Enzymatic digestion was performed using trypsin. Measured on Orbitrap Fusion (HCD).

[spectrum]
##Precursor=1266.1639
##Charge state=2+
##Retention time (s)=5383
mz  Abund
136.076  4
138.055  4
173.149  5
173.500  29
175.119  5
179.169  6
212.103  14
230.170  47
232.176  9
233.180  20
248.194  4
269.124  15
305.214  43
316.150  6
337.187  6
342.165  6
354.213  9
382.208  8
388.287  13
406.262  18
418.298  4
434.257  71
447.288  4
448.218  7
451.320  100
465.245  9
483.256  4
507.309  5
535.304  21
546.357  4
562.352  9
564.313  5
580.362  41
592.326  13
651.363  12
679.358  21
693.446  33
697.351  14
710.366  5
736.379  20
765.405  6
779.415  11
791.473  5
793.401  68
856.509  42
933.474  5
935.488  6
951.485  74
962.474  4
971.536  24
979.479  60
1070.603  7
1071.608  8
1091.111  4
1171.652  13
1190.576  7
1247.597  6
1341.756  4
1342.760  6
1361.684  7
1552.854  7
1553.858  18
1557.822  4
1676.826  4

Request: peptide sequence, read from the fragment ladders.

At charge 2+, a precursor m/z of 1266.1639 gives a neutral mass of 2530.313 Da.

The y series is read from the C-terminus and starts from water plus a proton (19.018):
y1 451.320: +432.302 = K(+304.21)
y2 580.362: +129.042 = E
y3 693.446: +113.084 = L/I
y4 856.509: +163.063 = Y
y5 971.536: +115.027 = D
y6 1070.603: +99.067 = V
y7 1171.652: +101.049 = T
y9 1341.756: +170.104 = a gap consistent with A + V, or G + L/I
y11 1552.854: +211.098 = a gap consistent with N + P
From the final y ion to the whole peptide (MH+): 978.47 = residues left unassigned

Starting from a proton (1.007), the b series reads from the N-terminus:
b1 434.257: +433.250 = E with the terminal +304.21
b2 535.304: +101.047 = T
b3 592.326: +57.022 = G
b4 679.358: +87.032 = S
b5 736.379: +57.021 = G
b6 793.401: +57.022 = G
b7 979.479: +186.078 = W
b9 1190.576: +211.097 = a gap consistent with N + P
b10 1247.597: +57.021 = G

b 1247.597 plus y 1171.652 differs from the neutral mass plus two protons by 113.08 = L/I

That gives [TMTpro]-ETGSGGW[211.097]GLTVDYLEK[TMTpro]; these steps do not settle the rest. L is written for L/I.

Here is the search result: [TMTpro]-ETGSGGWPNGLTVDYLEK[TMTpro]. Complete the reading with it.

PN weighs 211.096, for the gap of 211.097.
The peptide's calculated mass is 2530.320 Da.

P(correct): 99%
Identified fragments:
mz,ion
136.076,immonium Y
212.103,internal PN
269.124,internal PNG
305.214,tag ion
316.150,internal TVD
382.208,internal PNGL
406.262,a1
434.257,b1
451.320,y1
483.256,internal PNGLT
507.309,a2
535.304,b2
562.352,y2-H2O
580.362,y2
592.326,b3
651.363,a4
679.358,b4
693.446,y3
736.379,b5
765.405,a6
793.401,b6
856.509,y4
951.485,a7
971.536,y5
979.479,b7
1070.603,y6
1071.608,y6 iso1
1171.652,y7
1190.576,b9
1247.597,b10
1341.756,y9
1342.760,y9 iso1
1552.854,y11